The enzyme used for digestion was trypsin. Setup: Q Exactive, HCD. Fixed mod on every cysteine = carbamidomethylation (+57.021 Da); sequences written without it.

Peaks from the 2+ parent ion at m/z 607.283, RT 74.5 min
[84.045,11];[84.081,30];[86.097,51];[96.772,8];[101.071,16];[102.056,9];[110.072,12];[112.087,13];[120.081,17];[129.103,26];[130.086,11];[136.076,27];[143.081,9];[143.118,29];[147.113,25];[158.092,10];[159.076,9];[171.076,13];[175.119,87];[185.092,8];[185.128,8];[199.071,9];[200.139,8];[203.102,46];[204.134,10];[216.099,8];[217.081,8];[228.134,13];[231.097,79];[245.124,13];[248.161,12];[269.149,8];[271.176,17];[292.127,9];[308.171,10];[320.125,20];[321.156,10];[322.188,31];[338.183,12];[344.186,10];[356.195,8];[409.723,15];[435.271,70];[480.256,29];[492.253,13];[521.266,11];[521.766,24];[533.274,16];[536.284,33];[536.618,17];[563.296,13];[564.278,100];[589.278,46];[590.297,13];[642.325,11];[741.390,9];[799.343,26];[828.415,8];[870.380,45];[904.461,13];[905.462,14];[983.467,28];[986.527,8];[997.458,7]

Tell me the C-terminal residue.
Lysine, K.

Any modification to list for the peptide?
No.

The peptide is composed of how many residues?
A total of 11 residues.

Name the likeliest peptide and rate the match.
TEIASYDADTK
How sure: 99%

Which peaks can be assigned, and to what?
- 84.045: Imm-E-H2O
- 84.081: Imm-K-NH3
- 86.097: Imm-L/I
- 102.056: Imm-E
- 129.103: y1-H2O
- 130.086: y1-NH3
- 136.076: Imm-Y
- 147.113: y1
- 203.102: a2
- 231.097: b2
- 248.161: y2
- 344.186: b3
- 799.343: y7
- 870.380: y8
- 983.467: y9

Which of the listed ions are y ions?
y1, y2, y7, y8 and y9.

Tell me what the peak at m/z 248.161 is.
m/z: 248.161 | Ion: y2 | Description: the last 2 residues (TK), charge 1+

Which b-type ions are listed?
b2 and b3.

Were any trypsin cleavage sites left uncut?
There are none.